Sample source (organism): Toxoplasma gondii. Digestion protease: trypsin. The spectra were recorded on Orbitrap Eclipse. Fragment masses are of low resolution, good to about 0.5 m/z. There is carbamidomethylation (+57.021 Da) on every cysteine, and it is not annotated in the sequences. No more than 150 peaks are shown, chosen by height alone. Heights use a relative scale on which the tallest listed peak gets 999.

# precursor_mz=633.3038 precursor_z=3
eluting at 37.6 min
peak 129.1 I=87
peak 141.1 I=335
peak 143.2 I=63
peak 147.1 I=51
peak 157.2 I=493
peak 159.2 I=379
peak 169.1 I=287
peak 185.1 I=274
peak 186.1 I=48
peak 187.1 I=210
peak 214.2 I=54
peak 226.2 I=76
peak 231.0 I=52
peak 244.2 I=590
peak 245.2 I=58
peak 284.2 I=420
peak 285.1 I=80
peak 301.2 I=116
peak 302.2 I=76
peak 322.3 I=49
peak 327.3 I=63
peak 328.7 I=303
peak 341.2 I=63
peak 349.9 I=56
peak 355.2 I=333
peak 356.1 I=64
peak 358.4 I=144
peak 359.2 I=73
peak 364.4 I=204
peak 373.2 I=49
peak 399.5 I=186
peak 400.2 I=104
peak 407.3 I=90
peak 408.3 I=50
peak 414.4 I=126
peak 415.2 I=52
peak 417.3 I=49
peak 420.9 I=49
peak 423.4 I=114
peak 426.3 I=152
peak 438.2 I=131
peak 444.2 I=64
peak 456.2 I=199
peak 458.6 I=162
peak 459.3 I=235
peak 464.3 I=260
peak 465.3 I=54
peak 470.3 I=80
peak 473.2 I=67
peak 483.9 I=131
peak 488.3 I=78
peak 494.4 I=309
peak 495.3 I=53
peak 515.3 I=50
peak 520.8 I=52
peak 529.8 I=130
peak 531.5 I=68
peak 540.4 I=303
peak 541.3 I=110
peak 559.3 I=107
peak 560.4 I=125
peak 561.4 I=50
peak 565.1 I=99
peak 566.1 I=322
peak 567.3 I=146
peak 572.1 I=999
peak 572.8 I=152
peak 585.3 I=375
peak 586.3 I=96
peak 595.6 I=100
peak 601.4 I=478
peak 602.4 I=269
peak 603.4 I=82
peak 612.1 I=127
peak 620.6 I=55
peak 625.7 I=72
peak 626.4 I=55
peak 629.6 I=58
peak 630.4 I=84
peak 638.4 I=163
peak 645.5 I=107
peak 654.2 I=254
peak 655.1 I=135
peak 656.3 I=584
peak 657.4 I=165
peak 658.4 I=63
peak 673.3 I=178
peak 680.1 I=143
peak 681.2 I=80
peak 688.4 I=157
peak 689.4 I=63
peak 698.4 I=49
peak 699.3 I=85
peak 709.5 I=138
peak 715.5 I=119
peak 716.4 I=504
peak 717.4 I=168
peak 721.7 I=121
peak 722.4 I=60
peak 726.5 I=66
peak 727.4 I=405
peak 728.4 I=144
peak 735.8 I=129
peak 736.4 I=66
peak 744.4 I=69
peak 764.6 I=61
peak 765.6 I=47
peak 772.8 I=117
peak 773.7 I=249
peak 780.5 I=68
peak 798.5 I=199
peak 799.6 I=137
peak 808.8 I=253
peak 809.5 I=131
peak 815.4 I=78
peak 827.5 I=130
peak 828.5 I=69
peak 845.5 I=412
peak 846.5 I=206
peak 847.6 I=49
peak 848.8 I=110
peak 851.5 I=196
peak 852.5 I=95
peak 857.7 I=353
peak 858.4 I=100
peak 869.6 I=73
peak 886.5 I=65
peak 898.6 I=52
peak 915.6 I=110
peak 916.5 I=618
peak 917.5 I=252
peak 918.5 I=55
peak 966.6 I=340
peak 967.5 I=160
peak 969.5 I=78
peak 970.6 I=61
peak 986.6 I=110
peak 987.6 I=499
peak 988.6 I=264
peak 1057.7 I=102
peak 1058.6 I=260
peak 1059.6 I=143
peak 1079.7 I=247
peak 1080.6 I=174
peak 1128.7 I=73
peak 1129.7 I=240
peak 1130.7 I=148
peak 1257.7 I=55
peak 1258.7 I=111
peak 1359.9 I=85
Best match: LAPADATEAAAAEN[Deamidated]HGYPK
Confidence in the match: 98%
Mods: deamidation on N14 | Bond coverage: 15 of 18 | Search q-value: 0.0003 | Protein's organism: Toxoplasma gondii | Observed mass: 1896.890 Da | Residues the ladder does not order: L1-A2, P3-A4, D5-A6
Annotation: 147.1 y1, 244.2 y2, 407.3 y3, 464.3 y4, 601.4 y5, 301.2 y5^2, 716.4 y6, 845.5 y7, 423.4 y7^2, 916.5 y8, 987.6 y9, 494.4 y9^2, 1058.6 y10, 529.8 y10^2, 1129.7 y11, 1258.7 y12, 1359.9 y13, 773.7 y15^2, 857.7 y17^2, 572.1 y17^3, 185.1 b2, 456.2 b10^2, 129.1 y1-H2O, 226.2 y2-H2O, 698.4 y6-H2O, 699.3 y6-NH3, 157.2 a2, 465.3 y4 iso1, 717.4 y6 iso1, 846.5 y7 iso1, 917.5 y8 iso1, 988.6 y9 iso1, 1059.6 y10 iso1, 1130.7 y11 iso1